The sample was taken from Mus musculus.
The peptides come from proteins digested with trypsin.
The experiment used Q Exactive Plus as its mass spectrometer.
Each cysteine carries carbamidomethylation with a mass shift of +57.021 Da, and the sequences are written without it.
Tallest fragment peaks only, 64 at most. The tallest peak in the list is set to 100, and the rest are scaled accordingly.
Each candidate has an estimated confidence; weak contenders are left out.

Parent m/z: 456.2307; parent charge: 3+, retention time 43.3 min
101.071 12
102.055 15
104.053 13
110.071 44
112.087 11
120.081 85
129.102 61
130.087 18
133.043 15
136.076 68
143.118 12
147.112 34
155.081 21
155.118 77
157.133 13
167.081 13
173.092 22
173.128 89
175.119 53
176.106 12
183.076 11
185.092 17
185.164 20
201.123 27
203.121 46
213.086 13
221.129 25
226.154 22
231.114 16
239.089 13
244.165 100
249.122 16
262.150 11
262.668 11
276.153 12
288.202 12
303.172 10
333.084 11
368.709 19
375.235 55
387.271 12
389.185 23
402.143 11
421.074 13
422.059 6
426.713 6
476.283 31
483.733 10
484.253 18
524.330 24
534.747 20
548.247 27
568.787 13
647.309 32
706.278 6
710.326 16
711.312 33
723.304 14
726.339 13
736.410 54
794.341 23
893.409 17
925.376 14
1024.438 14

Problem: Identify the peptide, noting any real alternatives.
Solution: VMAVNHGEDAVPK [99%]

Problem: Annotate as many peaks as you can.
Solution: y2 = 244.165, y1-H2O = 129.102, a2 = 203.121, imm. H = 110.071, y1 = 147.112, y2-H2O = 226.154, y1-NH3 = 130.087, b2 = 231.114, imm. E = 102.055, b10 = 1024.438, y11++ = 568.787, imm. M = 104.053, y9++ = 483.733, y8++ = 426.713

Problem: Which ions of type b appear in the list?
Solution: b2 and b10.

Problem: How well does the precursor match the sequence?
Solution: From the calculated m/z, 456.2310, an error of -0.6 ppm follows.